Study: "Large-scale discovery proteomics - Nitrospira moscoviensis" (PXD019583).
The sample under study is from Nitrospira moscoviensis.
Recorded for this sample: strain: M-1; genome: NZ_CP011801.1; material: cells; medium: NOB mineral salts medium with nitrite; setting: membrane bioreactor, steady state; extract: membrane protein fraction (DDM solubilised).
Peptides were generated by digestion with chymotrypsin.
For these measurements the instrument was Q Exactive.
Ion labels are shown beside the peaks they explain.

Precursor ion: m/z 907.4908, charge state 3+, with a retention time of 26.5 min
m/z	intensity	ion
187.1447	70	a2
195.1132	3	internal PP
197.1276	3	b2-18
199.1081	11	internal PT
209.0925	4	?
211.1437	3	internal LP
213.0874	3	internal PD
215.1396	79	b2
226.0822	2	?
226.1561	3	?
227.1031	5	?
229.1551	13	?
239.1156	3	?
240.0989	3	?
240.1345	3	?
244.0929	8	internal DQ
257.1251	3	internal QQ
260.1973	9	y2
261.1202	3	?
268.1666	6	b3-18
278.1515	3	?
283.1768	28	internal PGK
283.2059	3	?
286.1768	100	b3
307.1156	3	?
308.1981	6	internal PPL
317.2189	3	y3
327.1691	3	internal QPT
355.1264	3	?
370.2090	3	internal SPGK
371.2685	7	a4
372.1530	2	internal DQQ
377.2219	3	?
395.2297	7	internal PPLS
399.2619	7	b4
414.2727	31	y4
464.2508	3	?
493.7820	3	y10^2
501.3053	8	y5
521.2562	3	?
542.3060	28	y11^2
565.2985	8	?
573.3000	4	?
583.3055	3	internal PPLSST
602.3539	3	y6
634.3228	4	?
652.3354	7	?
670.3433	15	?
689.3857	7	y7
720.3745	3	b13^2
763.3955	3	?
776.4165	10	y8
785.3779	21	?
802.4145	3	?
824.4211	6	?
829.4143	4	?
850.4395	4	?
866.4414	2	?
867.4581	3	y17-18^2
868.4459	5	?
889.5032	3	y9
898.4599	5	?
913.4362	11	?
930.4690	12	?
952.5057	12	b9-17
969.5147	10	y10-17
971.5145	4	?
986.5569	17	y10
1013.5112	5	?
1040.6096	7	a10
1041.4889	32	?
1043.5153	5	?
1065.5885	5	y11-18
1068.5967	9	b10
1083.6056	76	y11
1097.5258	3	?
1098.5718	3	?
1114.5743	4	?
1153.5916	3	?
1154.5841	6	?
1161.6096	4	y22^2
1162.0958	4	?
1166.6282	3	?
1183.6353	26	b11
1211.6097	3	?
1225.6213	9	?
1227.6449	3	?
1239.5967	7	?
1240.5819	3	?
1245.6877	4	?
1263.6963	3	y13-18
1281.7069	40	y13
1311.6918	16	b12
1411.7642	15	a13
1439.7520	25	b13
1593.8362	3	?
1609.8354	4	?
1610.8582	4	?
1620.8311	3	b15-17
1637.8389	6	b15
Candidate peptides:
#1 TLALPDRTTVDQQPTPPLSSTSPGKL 0.99
Modified residues: none
Precursor error: +4.2 ppm
Matched intensity: 72%
Backbone bonds with an ion: 17 of 25
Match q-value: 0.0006
Protein match: histidine kinase (NITMOv2_1387, A0A0K2GAB1)
Species: Nitrospira moscoviensis
Precursor neutral mass: 2719.451 Da
Residues whose order the peaks leave open: T1-L2, P5-V10, P14-T15, K25-L26